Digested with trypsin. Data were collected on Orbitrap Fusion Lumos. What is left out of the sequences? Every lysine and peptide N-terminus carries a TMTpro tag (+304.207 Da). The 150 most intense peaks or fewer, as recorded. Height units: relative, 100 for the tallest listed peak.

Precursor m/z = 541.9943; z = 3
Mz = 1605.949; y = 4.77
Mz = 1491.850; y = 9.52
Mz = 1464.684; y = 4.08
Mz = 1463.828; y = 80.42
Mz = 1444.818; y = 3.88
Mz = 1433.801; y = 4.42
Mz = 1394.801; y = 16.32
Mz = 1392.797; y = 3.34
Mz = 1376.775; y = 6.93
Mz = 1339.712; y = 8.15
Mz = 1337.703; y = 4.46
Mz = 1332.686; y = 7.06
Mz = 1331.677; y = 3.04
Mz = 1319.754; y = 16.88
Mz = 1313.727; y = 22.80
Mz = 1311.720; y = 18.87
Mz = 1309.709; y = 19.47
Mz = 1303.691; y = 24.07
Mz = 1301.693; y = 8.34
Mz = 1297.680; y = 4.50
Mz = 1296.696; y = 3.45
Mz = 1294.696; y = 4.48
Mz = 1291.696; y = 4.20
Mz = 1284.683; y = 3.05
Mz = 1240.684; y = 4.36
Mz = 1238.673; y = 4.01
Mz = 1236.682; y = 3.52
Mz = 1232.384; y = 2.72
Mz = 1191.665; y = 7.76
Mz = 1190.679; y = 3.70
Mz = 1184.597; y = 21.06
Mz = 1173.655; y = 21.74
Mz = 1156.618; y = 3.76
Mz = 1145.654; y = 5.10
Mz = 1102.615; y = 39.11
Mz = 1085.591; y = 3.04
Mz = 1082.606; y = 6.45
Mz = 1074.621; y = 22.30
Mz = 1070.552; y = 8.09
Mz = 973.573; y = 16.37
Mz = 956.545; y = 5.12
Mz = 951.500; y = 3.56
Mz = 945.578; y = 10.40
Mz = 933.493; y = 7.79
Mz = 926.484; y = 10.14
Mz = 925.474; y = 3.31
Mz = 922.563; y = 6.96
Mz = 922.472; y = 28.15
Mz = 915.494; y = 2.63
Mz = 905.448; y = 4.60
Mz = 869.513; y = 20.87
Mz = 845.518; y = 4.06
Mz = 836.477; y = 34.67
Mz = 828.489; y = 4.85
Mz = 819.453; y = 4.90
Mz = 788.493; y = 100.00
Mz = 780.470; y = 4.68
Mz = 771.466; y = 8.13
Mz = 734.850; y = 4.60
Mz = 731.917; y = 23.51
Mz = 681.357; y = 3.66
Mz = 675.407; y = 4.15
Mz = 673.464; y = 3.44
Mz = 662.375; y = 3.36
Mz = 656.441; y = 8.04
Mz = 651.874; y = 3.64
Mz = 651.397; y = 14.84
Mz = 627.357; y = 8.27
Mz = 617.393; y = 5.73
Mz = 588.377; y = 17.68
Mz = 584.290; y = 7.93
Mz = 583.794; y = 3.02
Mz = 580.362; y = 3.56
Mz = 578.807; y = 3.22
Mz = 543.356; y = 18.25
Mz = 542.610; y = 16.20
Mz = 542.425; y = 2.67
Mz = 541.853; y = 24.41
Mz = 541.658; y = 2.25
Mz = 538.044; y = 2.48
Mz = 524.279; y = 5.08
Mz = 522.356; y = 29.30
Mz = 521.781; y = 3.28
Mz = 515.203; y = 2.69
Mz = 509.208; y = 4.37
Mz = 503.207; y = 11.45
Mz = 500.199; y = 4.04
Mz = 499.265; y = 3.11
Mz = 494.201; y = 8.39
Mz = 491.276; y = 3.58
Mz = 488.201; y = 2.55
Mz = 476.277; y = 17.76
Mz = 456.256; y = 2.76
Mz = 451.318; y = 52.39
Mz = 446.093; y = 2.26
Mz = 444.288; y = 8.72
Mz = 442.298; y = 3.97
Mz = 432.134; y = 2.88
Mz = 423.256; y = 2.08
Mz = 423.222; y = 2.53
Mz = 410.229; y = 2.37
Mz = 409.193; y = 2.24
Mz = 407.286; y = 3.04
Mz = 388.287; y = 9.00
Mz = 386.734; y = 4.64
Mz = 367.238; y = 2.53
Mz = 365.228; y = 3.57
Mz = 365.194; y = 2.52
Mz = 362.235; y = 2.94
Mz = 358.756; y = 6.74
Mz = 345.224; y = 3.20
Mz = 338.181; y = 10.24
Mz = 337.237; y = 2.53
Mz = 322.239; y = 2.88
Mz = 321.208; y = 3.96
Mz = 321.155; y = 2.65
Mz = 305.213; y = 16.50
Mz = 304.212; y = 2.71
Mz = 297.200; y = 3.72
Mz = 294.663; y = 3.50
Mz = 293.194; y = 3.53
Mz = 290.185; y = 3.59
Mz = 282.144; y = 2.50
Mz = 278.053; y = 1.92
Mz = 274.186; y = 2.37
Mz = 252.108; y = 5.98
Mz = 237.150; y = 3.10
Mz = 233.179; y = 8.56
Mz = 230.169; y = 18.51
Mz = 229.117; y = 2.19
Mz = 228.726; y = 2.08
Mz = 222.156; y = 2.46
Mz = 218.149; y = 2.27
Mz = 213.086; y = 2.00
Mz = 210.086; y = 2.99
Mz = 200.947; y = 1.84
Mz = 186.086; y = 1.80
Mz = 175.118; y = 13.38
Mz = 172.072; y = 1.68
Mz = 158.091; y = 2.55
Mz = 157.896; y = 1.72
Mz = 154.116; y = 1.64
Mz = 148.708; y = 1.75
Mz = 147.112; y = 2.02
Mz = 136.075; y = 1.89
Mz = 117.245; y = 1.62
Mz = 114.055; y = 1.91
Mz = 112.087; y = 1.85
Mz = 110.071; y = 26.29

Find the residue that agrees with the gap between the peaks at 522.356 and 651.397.
The match is glutamate (E): gap 129.041, residue mass 129.043.

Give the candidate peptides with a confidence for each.
1. RVLDGQEAK	very high

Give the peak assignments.
112.087 [Imm-R-NH3]; 305.213 [intact tag]; 337.237 [b3^2+]; 410.229 [y5-NH3^2+]; 451.318 [y1]; 522.356 [y2]; 524.279 [y7-NH3^2+]; 651.397 [y3]; 656.441 [b3-NH3]; 673.464 [b3]; 771.466 [b4-NH3]; 788.493 [b4]; 819.453 [y5-NH3]; 828.489 [b5-NH3]; 836.477 [y5]; 845.518 [b5]; 933.493 [y6-H2O]; 945.578 [a6]; 951.500 [y6]; 956.545 [b6-NH3]; 973.573 [b6]; 1074.621 [a7]; 1085.591 [b7-NH3]; 1102.615 [b7]; 1145.654 [y8-H2O]; 1156.618 [b8-NH3]; 1173.655 [b8]

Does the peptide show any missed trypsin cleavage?
The sequence shows 1: after R1.

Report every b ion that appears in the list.
b3, b4, b5, b6, b7 and b8.